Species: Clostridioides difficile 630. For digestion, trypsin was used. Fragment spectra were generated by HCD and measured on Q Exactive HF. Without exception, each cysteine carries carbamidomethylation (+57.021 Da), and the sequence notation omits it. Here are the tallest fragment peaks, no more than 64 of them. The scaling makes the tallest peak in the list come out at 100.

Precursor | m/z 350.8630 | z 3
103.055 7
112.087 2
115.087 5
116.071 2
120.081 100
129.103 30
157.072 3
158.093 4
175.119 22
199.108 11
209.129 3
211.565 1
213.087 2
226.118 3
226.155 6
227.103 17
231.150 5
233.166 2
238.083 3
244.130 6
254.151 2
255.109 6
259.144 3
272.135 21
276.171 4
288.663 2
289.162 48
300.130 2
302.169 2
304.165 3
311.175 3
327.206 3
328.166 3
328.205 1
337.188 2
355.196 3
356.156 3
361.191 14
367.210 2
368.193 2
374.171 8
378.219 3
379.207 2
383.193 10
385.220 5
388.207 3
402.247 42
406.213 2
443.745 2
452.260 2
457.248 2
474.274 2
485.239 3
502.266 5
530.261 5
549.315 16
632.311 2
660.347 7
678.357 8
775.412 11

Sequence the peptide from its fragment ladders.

Precursor: m/z 350.8630; charge: 3+; neutral mass: 1049.567 Da.

Reading from the C-terminal end, the y series starts at water plus a proton (19.018):
y1 175.119: +156.101 = R
y2 289.162: +114.043 = N
y3 402.247: +113.085 = L/I
y4 549.315: +147.068 = F
y5 678.357: +129.042 = E
y6 775.412: +97.055 = P
MH+ - last y ion: 275.16 = a mass that would fit F + K

b series, N-terminal residue first, counted from a proton (1.007):
b2 276.171: +275.164 = a mass that would fit F + K
b4 502.266: +226.095 = a mass that would fit E + P

The steps fix [275.164]PEFLNR, where a mass stands for residues that they leave open. I and L are not distinguished.

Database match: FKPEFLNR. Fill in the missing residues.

FK weighs 275.163, for the gap of 275.164.
Its calculated mass is 1049.566 Da, and the precursor gives 1049.567.

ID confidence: very high
Fragment assignments:
- y1, 175.119
- y2, 289.162
- y3, 402.247
- y4, 549.315
- y5, 678.357
- y6, 775.412
- y6^2, 388.207
- y7^2, 452.260
- b2, 276.171
- b4, 502.266
- y1-17, 158.093
- y2-17, 272.135
- y3-17, 385.220
- y5-18, 660.347
- y6-18^2, 379.207
- y7-17^2, 443.745
- b2-17, 259.144
- b4-17, 485.239
- b5-17, 632.311
- a4, 474.274
- internal PE-28, 199.108
- internal KP, 226.155
- internal PE, 227.103
- internal KPE-18, 337.188
- internal KPE, 355.196
- internal PEF, 374.171
- imm R-17, 112.087
- imm F, 120.081